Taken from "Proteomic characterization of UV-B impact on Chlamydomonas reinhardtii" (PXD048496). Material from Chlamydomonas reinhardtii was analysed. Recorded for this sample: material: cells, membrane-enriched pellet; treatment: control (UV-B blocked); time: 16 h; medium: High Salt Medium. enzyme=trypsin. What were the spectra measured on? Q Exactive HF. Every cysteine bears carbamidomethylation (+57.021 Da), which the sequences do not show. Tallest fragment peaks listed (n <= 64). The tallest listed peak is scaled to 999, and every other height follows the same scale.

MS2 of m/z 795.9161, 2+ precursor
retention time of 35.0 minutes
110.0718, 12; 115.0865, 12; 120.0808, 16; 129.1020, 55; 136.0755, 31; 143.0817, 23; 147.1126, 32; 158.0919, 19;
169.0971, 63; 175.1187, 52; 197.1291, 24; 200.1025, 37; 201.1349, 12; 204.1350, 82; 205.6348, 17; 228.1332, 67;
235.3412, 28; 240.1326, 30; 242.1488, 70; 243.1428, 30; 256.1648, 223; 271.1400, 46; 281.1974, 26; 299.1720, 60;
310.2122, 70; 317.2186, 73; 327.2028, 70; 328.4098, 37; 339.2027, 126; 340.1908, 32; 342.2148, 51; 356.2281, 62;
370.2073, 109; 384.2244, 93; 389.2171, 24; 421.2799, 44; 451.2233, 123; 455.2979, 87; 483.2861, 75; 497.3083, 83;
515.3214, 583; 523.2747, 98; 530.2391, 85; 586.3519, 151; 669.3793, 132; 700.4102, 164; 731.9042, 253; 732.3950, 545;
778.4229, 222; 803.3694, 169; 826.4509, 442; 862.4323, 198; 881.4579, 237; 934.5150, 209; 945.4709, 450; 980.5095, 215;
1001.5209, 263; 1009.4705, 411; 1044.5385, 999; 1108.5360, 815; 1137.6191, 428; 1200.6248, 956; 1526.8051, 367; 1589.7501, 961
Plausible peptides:
1. AALAGVVM[+15.9949]EM[+15.9949]APTLGK, probability 99%
Calculated monoisotopic mass: 1589.8157 Da; Mass error: +1.2 ppm; Backbone bonds with an ion: 12 of 15; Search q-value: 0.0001; From protein: Phosphatase PP2A regulatory subunit A/Splicing factor 3B subunit 1-like HEAT repeat domain-containing protein (CHLRE_11g477300v5, A0A2K3D8G0); Residues: 336-351; Observed mass: 1589.818 Da; Residues whose order the peaks leave open: E9-M10, P12-T13
Annotated peaks: 115.09: a2, 129.10: y1-H2O, 143.08: b2, 147.11: y1, 204.14: y2, 228.13: int. AGV, 242.15: int. LAG, 256.16: b3, 317.22: y3, 327.20: b4, 356.23: a5, 384.22: b5, 455.30: a6, 483.29: b6, 497.31: y5-H2O, 515.32: y5, 586.35: y6, 862.43: y8, 945.47: y9-CH4SO, 1009.47: y9, 1044.54: y10-CH4SO, 1108.54: y10, 1200.62: y12-CH4SO